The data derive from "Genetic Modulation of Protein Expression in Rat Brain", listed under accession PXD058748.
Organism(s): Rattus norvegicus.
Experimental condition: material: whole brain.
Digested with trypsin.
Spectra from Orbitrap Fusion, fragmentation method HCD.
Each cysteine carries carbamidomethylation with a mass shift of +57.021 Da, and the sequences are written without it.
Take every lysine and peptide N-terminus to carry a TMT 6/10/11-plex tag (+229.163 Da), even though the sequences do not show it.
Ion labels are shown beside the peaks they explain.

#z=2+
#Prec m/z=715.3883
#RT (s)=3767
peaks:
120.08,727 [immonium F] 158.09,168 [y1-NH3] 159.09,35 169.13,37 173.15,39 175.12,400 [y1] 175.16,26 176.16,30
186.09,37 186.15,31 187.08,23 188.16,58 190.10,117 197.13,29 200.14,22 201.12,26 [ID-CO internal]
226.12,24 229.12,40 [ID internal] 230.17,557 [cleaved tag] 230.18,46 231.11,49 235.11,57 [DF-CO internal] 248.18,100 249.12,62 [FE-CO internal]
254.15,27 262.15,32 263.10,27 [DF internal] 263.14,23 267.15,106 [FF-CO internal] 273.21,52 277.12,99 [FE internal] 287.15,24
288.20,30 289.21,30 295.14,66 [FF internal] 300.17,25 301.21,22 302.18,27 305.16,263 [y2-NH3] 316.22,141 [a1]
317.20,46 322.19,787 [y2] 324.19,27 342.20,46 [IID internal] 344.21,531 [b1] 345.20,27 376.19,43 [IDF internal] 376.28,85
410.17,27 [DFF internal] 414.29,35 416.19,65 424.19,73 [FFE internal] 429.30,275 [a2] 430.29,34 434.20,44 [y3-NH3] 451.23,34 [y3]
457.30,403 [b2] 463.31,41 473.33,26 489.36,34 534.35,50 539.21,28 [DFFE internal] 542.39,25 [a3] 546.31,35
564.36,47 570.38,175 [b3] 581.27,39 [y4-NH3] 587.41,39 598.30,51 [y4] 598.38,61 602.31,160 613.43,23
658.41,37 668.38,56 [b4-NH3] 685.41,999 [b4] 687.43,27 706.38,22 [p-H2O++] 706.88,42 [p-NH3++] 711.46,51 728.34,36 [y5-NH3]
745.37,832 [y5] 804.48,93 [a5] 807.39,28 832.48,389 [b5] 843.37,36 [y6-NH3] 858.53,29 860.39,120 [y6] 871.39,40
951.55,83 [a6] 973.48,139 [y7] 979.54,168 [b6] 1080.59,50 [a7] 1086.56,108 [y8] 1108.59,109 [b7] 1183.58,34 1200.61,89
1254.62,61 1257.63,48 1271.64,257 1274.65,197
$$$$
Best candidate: NIIDFFEFR
Confidence in the match: very high, 99%
Next best: none found
Modified residues: only the fixed ones
Chemical formula: C66[13C]4H101N14[15N]O17
Mass error: +1.1 ppm
Bond coverage: 8 of 8
Protein match: Palmitoyltransferase ZDHHC17 (Zdhhc17, E9PTT0)
Taxon: Rattus norvegicus
Order taken from the database: none